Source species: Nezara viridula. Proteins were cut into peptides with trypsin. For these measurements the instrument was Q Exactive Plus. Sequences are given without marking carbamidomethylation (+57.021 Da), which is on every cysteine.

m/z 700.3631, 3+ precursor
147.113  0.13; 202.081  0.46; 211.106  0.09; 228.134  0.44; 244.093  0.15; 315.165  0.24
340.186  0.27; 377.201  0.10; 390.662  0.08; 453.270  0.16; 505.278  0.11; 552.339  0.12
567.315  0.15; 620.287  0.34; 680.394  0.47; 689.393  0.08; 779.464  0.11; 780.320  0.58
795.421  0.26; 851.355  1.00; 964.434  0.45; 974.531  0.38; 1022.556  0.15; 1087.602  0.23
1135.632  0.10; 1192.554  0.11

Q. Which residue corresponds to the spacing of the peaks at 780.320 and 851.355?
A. A gap of 71.035 fits alanine (A), residue mass 71.037.

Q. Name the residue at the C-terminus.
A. Lysine [K].

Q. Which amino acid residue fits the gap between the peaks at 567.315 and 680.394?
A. The gap is 113.079, which matches leucine or isoleucine (L/I), residue mass 113.084.

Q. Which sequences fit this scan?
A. VQPLEIVQDLLACGGETEK
How sure: secure, 99%
Not ruled out: -

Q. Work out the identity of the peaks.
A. y8 851.36; y7 780.32; b6 680.39; y9 964.43; b2 228.13; y6 620.29; int. PLE 340.19; int. PLEI 453.27; b9 1022.56; b5 567.32; int. QD 244.09; y1 147.11; int. PLEIV 552.34; b7 779.46; y11 1192.55; b10 1135.63; y3 377.20; b2-17 211.11; y7^2+ 390.66

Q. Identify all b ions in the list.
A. b2, b5, b6, b7, b9 and b10.

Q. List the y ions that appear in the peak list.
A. y1, y3, y6, y7, y8, y9 and y11.

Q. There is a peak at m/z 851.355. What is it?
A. The m/z 851.355 peak is y8, meaning the last 8 residues (ACGGETEK), charge 1+.